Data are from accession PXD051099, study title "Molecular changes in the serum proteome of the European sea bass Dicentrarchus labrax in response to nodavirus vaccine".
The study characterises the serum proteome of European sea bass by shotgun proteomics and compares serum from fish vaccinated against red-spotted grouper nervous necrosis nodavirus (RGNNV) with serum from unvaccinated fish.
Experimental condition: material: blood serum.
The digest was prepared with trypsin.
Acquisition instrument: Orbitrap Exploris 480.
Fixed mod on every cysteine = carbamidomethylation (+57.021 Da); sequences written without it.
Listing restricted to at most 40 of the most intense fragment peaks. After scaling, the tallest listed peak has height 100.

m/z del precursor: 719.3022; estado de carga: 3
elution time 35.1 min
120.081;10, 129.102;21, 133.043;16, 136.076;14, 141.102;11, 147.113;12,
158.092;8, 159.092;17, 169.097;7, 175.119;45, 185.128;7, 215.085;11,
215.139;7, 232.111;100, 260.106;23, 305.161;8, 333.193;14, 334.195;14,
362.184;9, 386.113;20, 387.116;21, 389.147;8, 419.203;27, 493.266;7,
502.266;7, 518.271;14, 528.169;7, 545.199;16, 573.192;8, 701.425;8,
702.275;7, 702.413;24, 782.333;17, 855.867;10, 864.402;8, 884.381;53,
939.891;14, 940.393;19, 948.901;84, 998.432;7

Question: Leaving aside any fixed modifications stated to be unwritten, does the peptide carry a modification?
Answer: No, nothing to report.

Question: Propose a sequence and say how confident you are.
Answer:
- CVEGFCECENRVNPTER - 0.99

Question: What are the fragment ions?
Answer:
120.08 → imm. F
133.04 → a1
158.09 → y1-NH3
175.12 → y1
232.11 → a2
260.11 → b2
389.15 → b3
493.27 → y8^2
502.27 → y4
782.33 → y12^2
855.87 → y13^2
884.38 → y14^2
939.89 → y15-H2O^2
940.39 → y15-NH3^2
948.90 → y15^2
998.43 → y16^2

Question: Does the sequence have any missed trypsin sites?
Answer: 1, after R11.

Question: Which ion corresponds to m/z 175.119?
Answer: For m/z 175.119, the assignment is y1: the last residue (R), charge 1+.

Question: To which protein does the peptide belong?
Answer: Integrin beta subunit tail domain-containing protein (LOC127367762, A0A8C4GLZ1), residues 268 to 284.